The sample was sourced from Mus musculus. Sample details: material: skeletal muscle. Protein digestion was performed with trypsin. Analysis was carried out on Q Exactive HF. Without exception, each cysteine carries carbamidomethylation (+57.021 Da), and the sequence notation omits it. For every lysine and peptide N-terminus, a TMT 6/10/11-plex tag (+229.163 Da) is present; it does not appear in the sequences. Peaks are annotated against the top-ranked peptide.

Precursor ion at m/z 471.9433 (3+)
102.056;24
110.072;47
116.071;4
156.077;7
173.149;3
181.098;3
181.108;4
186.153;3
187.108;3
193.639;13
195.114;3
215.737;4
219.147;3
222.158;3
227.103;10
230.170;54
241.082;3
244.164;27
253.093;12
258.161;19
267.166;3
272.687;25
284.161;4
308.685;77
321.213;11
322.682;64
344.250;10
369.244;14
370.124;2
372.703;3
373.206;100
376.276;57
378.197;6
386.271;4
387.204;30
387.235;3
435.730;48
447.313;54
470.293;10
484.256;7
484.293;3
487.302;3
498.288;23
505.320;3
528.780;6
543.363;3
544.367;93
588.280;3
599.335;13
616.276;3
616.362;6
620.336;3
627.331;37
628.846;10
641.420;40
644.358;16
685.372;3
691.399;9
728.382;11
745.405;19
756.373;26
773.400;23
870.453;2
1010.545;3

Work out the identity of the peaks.
y1 at 376.28; y2 at 447.31; y3 at 544.37; y3^2+ at 272.69; y4 at 641.42; y4^2+ at 321.21; b1 at 386.27; b1^2+ at 193.64; b2^2+ at 258.16; b3 at 644.36; b3^2+ at 322.68; b4 at 773.40; b4^2+ at 387.20; b5 at 870.45; b5^2+ at 435.73; b6^2+ at 484.26; y7-18 at 1010.55; b2-17 at 498.29; b3-17 at 627.33; b4-17 at 756.37; b4-18^2+ at 378.20; a3 at 616.36; a4 at 745.41; PP internal at 195.11; EP internal at 227.10; E immonium at 102.06; tag ion at 230.17

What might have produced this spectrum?
REEEPPAK (confidence 99%)

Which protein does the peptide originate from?
Titin (Ttn, A2ASS6), residues 10557 to 10564.

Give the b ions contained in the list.
b1, b2, b3, b4, b5 and b6.

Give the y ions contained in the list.
y1, y2, y3 and y4.

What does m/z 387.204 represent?
You are looking at b4^2+ at m/z 387.204, which corresponds to the first 4 residues (REEE), charge 2+.